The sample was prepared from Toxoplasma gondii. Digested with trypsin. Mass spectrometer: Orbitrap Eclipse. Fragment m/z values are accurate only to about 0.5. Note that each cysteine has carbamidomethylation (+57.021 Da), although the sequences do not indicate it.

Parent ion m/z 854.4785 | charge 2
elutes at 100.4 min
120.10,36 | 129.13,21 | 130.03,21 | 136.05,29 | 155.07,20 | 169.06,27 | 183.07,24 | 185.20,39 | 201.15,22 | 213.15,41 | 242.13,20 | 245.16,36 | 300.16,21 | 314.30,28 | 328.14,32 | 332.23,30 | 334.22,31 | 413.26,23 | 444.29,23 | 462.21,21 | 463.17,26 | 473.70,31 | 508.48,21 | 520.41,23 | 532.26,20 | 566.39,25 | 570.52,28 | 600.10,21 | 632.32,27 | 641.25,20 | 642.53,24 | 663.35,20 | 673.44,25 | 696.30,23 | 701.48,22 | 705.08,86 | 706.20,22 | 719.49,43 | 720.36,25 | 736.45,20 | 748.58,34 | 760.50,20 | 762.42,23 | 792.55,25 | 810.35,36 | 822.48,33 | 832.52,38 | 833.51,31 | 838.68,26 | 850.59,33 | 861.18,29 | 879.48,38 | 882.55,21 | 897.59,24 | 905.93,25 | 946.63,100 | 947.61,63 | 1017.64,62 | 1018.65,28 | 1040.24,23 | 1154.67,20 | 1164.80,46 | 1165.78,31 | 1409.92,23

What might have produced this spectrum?
LVSPFFANLSGLSSLR - secure

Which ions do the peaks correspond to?
  120.10 imm(F)
  185.20 a2
  213.15 b2
  300.16 b3
  444.29 y4-H2O
  462.21 y4
  473.70 y9^2
  632.32 y6
  673.44 b6-H2O
  701.48 y7-H2O
  705.08 y13^2
  719.49 y7
  720.36 y7 isotope
  748.58 y14^2
  762.42 b7
  832.52 y8
  946.63 y9
  947.61 y9 isotope
  1017.64 y10
  1018.65 y10 isotope
  1164.80 y11
  1165.78 y11 isotope

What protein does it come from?
Phytanoyl-CoA dioxygenase (PhyH) superfamily protein (TGME49_217830, S8EUX2), residues 834 to 849.

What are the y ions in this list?
y4, y6, y7, y8, y9, y10, y11, y13 and y14.

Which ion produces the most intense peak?
The ion y9 gives the peak at m/z 946.63; it corresponds to the last 9 residues (NLSGLSSLR), charge 1+.